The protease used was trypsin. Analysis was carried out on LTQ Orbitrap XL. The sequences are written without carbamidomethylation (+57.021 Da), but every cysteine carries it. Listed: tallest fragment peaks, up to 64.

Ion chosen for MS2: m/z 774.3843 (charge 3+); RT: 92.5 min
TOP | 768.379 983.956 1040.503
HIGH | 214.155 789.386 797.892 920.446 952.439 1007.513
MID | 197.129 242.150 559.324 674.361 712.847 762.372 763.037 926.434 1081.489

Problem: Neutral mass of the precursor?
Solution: By the relation M = (m/z − 1.00728) × 3, M is 2320.131 Da.

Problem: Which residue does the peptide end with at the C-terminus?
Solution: It is arginine (R).

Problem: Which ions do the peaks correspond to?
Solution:
- 214.155: a2
- 242.150: b2
- 559.324: y5
- 674.361: y6
- 712.847: y12 2+
- 762.372: y13 2+
- 768.379: prec-H2O 3+
- 789.386: y7
- 797.892: y14 2+
- 926.434: y16 2+
- 952.439: y8
- 983.956: y17 2+
- 1040.503: y18 2+
- 1081.489: y9

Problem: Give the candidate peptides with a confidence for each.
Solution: {"QLIDEQAVSKQEYDDANAKR": "secure"}